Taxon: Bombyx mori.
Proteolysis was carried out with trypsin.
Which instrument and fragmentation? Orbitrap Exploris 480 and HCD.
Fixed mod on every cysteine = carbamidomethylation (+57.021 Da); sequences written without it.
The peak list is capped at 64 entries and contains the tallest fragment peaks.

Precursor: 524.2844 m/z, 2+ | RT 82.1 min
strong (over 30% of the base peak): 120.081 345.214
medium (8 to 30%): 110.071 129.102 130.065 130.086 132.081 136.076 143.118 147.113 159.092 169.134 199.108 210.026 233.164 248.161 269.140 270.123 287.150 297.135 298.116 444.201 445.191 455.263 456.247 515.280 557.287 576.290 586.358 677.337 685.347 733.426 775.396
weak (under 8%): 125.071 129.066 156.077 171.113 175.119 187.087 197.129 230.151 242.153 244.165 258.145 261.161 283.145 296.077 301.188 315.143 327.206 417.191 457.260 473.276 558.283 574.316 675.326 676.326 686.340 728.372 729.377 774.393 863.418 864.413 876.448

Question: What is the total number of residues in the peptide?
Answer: 8 residues.

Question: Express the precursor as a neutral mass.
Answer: Using (m/z − 1.00728) × 2, the mass is 1046.554 Da.

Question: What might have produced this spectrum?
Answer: QWFLQPTK, confident

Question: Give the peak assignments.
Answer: immonium F = 120.081; y_1-H2O = 129.102; y_1-NH3 = 130.086; y_1 = 147.113; immonium W = 159.092; PT-CO internal = 171.113; PT internal = 199.108; y_2-H2O = 230.151; FL-CO internal = 233.164; y_2 = 248.161; FL internal = 261.161; a_2 = 287.150; b_2-H2O = 297.135; b_2-NH3 = 298.116; b_2 = 315.143; y_3-H2O = 327.206; y_3 = 345.214; b_3-H2O = 444.201; b_3-NH3 = 445.191; y_4-H2O = 455.263; y_4-NH3 = 456.247; y_4 = 473.276; prec-H2O(2+) = 515.280; b_4-H2O = 557.287; y_5 = 586.358; b_5-H2O = 685.347; y_6 = 733.426

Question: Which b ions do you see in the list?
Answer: b2.